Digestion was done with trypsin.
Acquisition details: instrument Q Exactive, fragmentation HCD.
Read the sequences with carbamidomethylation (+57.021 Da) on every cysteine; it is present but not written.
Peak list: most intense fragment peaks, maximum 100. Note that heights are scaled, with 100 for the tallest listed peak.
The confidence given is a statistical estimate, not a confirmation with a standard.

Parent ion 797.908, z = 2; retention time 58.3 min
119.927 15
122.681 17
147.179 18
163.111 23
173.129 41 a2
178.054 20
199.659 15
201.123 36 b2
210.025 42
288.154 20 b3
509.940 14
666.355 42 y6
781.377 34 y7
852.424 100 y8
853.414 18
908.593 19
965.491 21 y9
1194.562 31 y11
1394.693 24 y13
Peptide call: SLSLDNIADTFGVSR
Assignment confidence: firm, 99%
Monoisotopic mass: 1593.7999 Da
Order not shown by the fragments: S1-L2, D5-N6, T10-R15